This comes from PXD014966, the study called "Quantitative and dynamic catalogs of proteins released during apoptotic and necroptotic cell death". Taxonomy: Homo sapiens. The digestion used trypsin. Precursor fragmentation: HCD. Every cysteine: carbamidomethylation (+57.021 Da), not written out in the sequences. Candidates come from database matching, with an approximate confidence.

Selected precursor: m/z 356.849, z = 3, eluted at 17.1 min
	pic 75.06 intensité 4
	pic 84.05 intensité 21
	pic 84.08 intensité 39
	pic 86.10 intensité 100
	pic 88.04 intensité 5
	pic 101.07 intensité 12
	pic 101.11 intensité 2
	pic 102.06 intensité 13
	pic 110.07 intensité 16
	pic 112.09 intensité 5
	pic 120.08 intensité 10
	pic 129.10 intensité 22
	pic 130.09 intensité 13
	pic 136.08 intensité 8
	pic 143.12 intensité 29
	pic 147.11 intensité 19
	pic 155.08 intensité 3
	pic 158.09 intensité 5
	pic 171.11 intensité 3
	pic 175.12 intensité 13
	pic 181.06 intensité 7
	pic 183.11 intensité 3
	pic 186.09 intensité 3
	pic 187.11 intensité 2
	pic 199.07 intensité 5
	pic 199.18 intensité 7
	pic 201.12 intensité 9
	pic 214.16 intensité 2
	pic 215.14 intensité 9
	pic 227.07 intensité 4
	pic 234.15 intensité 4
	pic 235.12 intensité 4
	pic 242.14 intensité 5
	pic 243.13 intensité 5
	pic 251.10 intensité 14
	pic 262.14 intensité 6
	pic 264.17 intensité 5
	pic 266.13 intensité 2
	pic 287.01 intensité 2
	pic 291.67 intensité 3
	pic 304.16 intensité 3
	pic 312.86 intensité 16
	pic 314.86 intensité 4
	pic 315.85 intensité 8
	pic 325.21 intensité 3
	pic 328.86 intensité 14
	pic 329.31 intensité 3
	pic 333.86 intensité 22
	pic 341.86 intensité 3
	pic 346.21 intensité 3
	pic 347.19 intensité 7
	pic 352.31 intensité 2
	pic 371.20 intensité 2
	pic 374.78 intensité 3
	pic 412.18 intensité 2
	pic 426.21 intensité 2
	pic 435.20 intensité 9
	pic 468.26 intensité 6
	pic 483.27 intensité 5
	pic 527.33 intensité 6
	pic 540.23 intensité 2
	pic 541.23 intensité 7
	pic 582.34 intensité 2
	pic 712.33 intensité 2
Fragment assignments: 84.05 = immonium E-18; 84.08 = immonium K-17; 86.10 = immonium L/I; 88.04 = immonium D; 101.07 = immonium Q; 101.11 = immonium K; 102.06 = a1; 110.07 = immonium H; 129.10 = y1-18; 130.09 = y1-17; 147.11 = y1; 201.12 = y2-17; 227.07 = b2-18; 242.14 = y4^2; 291.67 = y5^2; 346.21 = y3; 347.19 = y6-18^2; 483.27 = y4; 582.34 = y5
Best match: EDLEVHQAK (0.99)
PTMs: none | Matched intensity: 52% | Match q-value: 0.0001